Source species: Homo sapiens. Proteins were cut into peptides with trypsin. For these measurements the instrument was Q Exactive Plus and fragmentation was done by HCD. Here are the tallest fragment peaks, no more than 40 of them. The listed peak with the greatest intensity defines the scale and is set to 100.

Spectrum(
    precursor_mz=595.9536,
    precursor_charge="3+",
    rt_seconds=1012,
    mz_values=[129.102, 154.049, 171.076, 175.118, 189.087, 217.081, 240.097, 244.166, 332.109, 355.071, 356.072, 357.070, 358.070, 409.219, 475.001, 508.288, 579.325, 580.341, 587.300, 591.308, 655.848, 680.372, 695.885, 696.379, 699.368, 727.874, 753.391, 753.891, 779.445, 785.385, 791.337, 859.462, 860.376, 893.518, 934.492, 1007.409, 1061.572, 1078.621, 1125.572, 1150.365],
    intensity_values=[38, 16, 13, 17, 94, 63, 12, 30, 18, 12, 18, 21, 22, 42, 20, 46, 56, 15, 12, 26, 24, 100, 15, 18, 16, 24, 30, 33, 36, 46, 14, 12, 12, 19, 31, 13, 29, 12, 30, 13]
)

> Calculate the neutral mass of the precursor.
By the relation M = (m/z − 1.00728) × 3, M is 1784.839 Da.

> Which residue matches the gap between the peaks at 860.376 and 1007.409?
Subtraction gives 147.033, which matches the residue mass of methionine (M) with oxidation (147.035).

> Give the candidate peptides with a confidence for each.
SEDGSGKGAAM(ox)VTAVAYR (0.99)

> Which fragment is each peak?
175.12 (y1) | 189.09 (a2) | 217.08 (b2) | 332.11 (b3) | 409.22 (y3) | 508.29 (y4) | 579.33 (y5) | 655.85 (y13^2) | 680.37 (y6) | 699.37 (y14^2) | 727.87 (y15^2) | 753.39 (y16-64^2) | 753.89 (y16-64^2 13C) | 779.45 (y7) | 785.39 (y16^2) | 860.38 (b10) | 1007.41 (b11) | 1061.57 (y11-64) | 1125.57 (y11)

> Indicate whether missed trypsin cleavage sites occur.
Missed cleavages: 1; C-terminal to K7.

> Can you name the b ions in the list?
b2, b3, b10 and b11.

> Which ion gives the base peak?
m/z 680.372 is due to y6, that is, the last 6 residues (TAVAYR), charge 1+.

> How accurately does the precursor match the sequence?
The calculated m/z is 595.9527, so the error is +1.5 ppm.